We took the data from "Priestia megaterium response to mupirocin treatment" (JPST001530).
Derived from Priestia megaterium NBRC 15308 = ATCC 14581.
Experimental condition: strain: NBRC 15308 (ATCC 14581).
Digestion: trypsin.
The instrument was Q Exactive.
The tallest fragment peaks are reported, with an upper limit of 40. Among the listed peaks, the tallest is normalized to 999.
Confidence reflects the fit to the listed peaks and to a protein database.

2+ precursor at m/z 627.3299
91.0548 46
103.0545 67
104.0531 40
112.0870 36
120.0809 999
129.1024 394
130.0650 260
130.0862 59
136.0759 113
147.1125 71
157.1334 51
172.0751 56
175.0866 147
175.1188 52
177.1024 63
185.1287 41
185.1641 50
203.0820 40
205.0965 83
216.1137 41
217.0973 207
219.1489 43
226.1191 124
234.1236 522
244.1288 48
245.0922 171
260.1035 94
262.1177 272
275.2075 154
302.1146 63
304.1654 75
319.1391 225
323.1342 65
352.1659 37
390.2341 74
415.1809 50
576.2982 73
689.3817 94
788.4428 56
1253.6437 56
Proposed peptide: NFGFVIADDKK (99%)
Matched intensity: 72% | Backbone bonds with an ion: 8 of 10 | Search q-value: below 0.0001 | Source protein: Ribonuclease R (rnr, A0A0B6ANJ0) | Measured neutral mass: 1252.645 Da
Explained peaks: 147.1125 [y1 +K], 275.2075 [y2 +K], 390.2341 [y3 +D], 576.2982 [y5 +AD], 689.3817 [y6 +I], 788.4428 [y7 +V], 262.1177 [b2 +NF], 319.1391 [b3 +G], 129.1024 [y1-H2O], 130.0862 [y1-NH3], 245.0922 [b2-NH3], 302.1146 [b3-NH3], 234.1236 [a2], 1253.6437 [p], 157.1334 [int IA-CO], 177.1024 [int FG-CO], 185.1287 [int IA], 205.0965 [int FG], 244.1288 [int DK], 304.1654 [int GFV], 352.1659 [int FGF], 415.1809 [int IADD], 120.0809 [imm F]